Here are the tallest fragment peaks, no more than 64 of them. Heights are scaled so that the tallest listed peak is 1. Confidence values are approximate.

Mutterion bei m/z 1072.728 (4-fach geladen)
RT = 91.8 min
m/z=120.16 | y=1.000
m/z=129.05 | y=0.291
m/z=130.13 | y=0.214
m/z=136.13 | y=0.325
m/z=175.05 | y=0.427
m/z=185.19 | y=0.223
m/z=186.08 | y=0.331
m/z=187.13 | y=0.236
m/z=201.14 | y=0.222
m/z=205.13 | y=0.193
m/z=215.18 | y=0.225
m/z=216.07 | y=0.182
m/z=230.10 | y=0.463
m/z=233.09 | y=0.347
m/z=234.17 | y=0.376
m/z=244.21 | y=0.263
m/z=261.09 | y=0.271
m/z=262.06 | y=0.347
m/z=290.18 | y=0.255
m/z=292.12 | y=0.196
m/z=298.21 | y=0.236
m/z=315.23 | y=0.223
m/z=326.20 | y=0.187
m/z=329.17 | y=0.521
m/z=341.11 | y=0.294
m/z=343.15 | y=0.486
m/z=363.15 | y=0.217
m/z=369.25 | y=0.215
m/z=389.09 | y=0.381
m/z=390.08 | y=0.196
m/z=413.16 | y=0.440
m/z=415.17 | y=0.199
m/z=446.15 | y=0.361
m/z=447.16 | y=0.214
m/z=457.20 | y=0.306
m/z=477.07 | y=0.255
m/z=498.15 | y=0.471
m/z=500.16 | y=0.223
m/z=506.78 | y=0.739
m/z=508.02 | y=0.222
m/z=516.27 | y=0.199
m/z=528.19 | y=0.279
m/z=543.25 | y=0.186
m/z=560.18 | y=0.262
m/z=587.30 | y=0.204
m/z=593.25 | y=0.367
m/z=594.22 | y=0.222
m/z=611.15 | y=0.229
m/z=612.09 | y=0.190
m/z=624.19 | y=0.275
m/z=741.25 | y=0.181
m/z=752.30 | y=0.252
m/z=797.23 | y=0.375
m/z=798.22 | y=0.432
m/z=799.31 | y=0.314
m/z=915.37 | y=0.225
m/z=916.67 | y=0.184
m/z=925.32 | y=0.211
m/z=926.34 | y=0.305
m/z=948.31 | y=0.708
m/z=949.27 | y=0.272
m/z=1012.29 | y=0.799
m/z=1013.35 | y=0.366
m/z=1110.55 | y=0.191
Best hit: NDINATFGSAPSIDLYNNYHPEYFAFGGAEPYQM(+15.99)NESK
Assignment confidence: 90%
PTMs: oxidation on M34; Monoisotopic mass: 4286.8804 Da; Bonds covered: 10 of 37; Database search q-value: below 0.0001; Measured neutral mass: 4286.883 Da; Residues whose order the peaks leave open: N1-D2, T6-E30, M34-N35, S37-K38
Fragment assignments: 120.16 is Imm-F; 129.05 is y1-H2O; 136.13 is Imm-Y; 230.10 is b2; 234.17 is y2; 315.23 is a3 or b6++; 326.20 is b3-NH3; 343.15 is b3; 363.15 is y3; 457.20 is b4; 506.78 is y8++; 528.19 is b5; 624.19 is y5; 752.30 is y6; 915.37 is y7; 1012.29 is y8; 1013.35 is y8 iso1

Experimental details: Species: Salmonella phage SPN3US. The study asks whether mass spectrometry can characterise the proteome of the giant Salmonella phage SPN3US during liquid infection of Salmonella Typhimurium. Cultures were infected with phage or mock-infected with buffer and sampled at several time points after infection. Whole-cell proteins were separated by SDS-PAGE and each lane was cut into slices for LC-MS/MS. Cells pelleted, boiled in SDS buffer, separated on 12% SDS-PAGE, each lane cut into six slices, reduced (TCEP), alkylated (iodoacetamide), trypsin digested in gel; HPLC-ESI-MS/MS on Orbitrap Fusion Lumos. Sample details: material: cells; medium: M9CA medium with glucose. The sample was digested using trypsin. Spectra were acquired on Orbitrap Fusion Lumos. The fragment scans are low resolution (about ±0.5 m/z).